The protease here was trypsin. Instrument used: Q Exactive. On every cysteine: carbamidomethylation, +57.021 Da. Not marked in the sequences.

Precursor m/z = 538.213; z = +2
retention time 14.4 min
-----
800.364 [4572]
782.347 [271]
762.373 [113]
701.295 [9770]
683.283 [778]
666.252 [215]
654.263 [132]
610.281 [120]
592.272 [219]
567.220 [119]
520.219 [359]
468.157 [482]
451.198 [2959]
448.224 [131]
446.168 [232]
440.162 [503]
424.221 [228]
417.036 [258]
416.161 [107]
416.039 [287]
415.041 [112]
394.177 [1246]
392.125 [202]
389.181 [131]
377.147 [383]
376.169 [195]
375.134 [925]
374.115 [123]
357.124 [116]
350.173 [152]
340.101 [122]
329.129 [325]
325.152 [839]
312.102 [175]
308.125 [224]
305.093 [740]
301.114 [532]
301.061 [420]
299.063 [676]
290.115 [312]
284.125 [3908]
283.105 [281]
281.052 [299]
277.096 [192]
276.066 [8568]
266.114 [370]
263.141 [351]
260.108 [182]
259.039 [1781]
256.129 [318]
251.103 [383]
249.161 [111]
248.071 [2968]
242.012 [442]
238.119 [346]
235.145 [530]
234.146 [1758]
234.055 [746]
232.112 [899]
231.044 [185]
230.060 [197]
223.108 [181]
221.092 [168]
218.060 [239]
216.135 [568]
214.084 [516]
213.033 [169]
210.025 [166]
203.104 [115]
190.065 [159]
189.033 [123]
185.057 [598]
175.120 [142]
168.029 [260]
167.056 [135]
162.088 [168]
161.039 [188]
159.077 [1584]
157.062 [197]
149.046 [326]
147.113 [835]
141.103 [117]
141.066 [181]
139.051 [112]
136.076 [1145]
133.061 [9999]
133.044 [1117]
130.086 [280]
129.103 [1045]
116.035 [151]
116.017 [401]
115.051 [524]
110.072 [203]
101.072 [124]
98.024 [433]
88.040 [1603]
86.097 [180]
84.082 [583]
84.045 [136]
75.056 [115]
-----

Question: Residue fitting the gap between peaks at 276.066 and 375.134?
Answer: The observed gap, 99.068, agrees with the residue mass of valine (V), 99.068.

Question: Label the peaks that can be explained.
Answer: y1 147.113; y2 234.146; y3 394.177; y4 451.198; y6 701.295; y7 800.364; b2 276.066; b3 375.134; y1-H2O 129.103; y1-NH3 130.086; y2-H2O 216.135; y3-H2O 376.169; y3-NH3 377.147; y5-H2O 520.219; y6-H2O 683.283; y7-H2O 782.347; b3-H2O 357.124; a1 88.040; a2 248.071; internal-GC-CO 190.065; internal-GC 218.060; internal-YS-CO 223.108; internal-CV-CO 232.112; internal-VY-CO 235.145; internal-YS 251.103; internal-CV 260.108; internal-VY 263.141; internal-YSG-H2O 290.115; internal-SGC 305.093; internal-YSG 308.125; internal-VYS 350.173; internal-SGCS 392.125; internal-YSGC 468.157; imm K-NH3 84.082; imm C(cam) 133.044; imm Y 136.076

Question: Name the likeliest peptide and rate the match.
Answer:
1) DCVYSGCSK (almost certain, 99%)

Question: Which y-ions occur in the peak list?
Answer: y1, y2, y3, y4, y6 and y7.

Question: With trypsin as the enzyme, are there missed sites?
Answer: No.

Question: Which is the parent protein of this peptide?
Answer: Uncharacterized protein (MDCFG202_LOCUS51025, A0A8H3JUD4, Gibberella zeae), residues 156 to 164; the same sequence is also encoded elsewhere (other genes: 1).